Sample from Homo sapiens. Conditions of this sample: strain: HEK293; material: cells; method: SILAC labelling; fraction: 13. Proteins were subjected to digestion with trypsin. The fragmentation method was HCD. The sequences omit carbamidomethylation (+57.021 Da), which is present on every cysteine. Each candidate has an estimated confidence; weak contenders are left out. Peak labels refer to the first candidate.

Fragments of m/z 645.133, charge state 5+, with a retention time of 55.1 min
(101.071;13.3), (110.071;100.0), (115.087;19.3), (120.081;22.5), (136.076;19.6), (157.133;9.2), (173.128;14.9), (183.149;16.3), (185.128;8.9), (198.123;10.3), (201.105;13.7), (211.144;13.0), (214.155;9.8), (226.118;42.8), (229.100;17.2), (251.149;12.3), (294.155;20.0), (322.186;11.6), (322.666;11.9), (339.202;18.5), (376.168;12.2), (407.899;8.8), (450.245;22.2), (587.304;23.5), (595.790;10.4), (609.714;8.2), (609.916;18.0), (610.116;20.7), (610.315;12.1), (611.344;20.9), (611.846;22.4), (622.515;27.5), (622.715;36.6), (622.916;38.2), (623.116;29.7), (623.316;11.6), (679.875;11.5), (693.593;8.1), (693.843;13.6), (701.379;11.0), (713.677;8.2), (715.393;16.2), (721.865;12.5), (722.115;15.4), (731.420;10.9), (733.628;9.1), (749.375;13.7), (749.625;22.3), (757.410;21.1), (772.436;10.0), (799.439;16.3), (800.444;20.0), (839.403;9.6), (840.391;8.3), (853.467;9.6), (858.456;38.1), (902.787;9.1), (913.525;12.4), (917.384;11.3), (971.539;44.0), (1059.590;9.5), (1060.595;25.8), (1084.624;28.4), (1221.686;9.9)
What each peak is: 322.19 y2 +FR; 450.25 y3 +Q; 587.30 y4 +H; 294.16 y4(2+); 322.67 y5(2+) +G; 757.41 y6 +L; 858.46 y7 +T; 971.54 y8 +L; 1084.62 y9 +L; 1221.69 y10 +H; 611.34 y10(2+); 407.90 y10(3+); 679.88 y11(2+) +H; 715.39 y12(2+) +A; 853.47 y14(2+) +YI; 622.52 y26(5+); 211.14 b2 +LP; 339.20 b3 +Q; 840.39 b14(2+); 183.15 a2; 157.13 internal-LA-CO; 185.13 internal-LA; 198.12 internal-PQ-CO; 226.12 internal-PQ; 251.15 internal-IH; 101.07 Imm-Q; 110.07 Imm-H; 120.08 Imm-F; 136.08 Imm-Y; 611.85 y10(2+) isotope; 622.72 y26(5+) isotope; 622.92 y26(5+) 2nd isotope; 623.12 y26(5+) 3rd isotope
Rank 1: LPQLAAIHHNNCM(+15.99)YIAHHLLTLGHQFR
Chance of being right: 99%
Molecular formula: C144H221N45O36S2 | Monoisotopic mass: 3220.6287 Da | Intensity explained: 64% | Bonds covered: 16 of 26 | Protein: Centromere/kinetochore protein zw10 homolog (ZW10, O43264) | Protein positions: 534-560 | Protein's organism: Homo sapiens